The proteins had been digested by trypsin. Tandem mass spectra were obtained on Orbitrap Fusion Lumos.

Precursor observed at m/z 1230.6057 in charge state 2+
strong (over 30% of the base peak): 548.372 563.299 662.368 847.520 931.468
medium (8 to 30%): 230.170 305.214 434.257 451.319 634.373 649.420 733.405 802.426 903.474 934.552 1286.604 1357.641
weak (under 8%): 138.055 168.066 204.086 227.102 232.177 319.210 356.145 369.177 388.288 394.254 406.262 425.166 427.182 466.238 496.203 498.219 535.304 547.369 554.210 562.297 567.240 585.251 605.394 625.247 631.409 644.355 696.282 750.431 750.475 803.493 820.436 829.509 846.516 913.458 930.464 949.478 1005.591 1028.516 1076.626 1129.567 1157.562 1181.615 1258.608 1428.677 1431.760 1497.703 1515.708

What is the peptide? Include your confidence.
[TMTpro]-EEVAS[Phospho]EPEEAASPTTPK[TMTpro]
Certainty: 0.99

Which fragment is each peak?
451.32 = y1 | 548.37 = y2 | 649.42 = y3 | 750.48 = y4 | 847.52 = y5 | 934.55 = y6 | 1005.59 = y7 | 1076.63 = y8 | 1431.76 = y11 | 434.26 = b1 | 563.30 = b2 | 662.37 = b3 | 733.41 = b4 | 631.41 = y3-H2O | 829.51 = y5-H2O | 644.36 = b3-H2O | 802.43 = b5-H3PO4 | 931.47 = b6-H3PO4 | 1028.52 = b7-H3PO4 | 1157.56 = b8-H3PO4 | 1286.60 = b9-H3PO4 | 1357.64 = b10-H3PO4 | 1428.68 = b11-H3PO4 | 1515.71 = b12-H3PO4 | 406.26 = a1 | 535.30 = a2 | 634.37 = a3 | 1181.62 = precursor-H3PO4++ | 227.10 = internal EP | 356.15 = internal EPE | 427.18 = internal PEEA | 498.22 = internal PEEAA | 585.25 = internal PEEAAS | 305.21 = tag ion

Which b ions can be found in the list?
b1, b2, b3 and b4.

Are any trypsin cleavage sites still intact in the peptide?
The peptide contains none.